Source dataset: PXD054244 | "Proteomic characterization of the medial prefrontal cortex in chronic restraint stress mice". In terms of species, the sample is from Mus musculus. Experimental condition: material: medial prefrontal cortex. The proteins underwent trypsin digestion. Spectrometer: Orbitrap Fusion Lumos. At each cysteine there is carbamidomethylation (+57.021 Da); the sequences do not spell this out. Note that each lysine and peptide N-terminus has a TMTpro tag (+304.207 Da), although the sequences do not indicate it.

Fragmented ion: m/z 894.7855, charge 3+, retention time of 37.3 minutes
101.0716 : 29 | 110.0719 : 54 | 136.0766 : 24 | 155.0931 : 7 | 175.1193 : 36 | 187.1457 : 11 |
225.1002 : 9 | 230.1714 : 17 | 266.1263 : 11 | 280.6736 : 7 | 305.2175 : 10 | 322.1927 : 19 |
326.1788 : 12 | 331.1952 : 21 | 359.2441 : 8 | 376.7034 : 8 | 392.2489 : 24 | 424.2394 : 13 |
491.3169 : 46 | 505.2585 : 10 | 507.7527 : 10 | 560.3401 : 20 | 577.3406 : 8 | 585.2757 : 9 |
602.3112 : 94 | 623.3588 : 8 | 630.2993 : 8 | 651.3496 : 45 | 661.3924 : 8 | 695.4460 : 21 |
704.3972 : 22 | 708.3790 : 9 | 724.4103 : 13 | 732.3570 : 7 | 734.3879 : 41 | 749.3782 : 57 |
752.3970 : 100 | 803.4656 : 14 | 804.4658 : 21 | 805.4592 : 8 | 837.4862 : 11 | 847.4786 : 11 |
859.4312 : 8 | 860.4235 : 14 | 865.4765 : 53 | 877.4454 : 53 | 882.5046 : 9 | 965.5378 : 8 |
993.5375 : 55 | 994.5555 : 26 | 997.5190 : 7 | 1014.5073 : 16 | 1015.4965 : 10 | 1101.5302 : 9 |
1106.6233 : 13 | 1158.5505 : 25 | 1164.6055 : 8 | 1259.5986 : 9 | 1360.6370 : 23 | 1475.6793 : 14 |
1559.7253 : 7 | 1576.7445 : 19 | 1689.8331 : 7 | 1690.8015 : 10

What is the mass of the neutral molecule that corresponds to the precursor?
Mass (neutral) 2681.335 Da, computed as (m/z − 1.00728) × 3.

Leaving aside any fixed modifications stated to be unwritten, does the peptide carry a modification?
No modifications to list.

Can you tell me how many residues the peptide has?
Its length is 21 residues.

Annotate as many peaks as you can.
175.1193 is y1; 505.2585 is y4; 602.3112 is y5; 749.3782 is y6; 877.4454 is y7; 1014.5073 is y8; 507.7527 is y8++; 1101.5302 is y9; 1158.5505 is y10; 1259.5986 is y11; 630.2993 is y11++; 1360.6370 is y12; 1475.6793 is y13; 1576.7445 is y14; 392.2489 is b1; 491.3169 is b2; 651.3496 is b3; 752.3970 is b4; 865.4765 is b5; 993.5375 is b6; 1106.6233 is b7; 585.2757 is y5-NH3; 732.3570 is y6-NH3; 860.4235 is y7-NH3; 734.3879 is b4-H2O; 847.4786 is b5-H2O; 623.3588 is a3; 837.4862 is a5; 225.1002 is internal SH; 266.1263 is internal HQ; 101.0716 is imm. Q; 110.0719 is imm. H; 305.2175 is intact tag

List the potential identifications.
1. SVCTLQITDTTGSHQFPAMQR (99%)

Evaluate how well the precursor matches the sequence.
Taking 894.7815 as the calculated m/z, the error equals +4.5 ppm.

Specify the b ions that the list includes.
b1, b2, b3, b4, b5, b6 and b7.

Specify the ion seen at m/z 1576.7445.
Assignment for m/z 1576.7445: y14, i.e. the last 14 residues (TDTTGSHQFPAMQR), charge 1+.

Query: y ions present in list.
y1, y4, y5, y6, y7, y8, y9, y10, y11, y12, y13 and y14.